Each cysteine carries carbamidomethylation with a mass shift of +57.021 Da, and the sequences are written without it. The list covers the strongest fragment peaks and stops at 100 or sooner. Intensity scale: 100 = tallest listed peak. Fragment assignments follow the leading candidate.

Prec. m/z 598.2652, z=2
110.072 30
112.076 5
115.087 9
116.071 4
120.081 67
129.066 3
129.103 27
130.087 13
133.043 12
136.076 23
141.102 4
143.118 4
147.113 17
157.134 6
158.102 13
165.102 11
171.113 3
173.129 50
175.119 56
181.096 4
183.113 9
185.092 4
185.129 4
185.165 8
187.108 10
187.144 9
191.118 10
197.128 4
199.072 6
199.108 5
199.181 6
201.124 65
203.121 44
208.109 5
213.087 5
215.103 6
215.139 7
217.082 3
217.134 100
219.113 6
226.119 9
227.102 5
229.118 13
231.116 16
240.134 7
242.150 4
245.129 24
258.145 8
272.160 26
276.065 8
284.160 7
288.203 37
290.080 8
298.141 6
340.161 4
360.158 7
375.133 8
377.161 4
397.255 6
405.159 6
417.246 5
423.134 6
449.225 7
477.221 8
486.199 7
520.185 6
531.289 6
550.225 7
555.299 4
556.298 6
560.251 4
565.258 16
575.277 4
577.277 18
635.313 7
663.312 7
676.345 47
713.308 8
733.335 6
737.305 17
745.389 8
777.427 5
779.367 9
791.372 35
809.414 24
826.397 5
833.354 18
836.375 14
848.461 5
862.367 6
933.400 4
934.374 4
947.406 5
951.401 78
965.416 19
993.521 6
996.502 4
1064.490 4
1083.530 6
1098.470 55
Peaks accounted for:
F immonium	120.081
C(cam) immonium	133.043
y1	175.119
a2	217.134
b2	245.129
y2	288.203
internal CDV	375.133
a3	377.161
b3	405.159
y3	417.246
internal FCD	423.134
b4	520.185
y4-17	560.251
y4	577.277
y5	676.345
y6	791.372
y7-18	933.400
y7-17	934.374
y7	951.401
y8	1098.470
What it could be:
1. PFCDVCEIR | 99%
Formula: C50H78N14O16S2
Intensity explained: 41%
Bonds covered: 8 of 8
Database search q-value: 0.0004

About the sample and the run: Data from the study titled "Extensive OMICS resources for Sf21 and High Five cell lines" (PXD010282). Species in the dataset: Spodoptera frugiperda and Trichoplusia ni. The digesting enzyme was trypsin. Charge deconvolution was applied to those fragments whose charge was readable.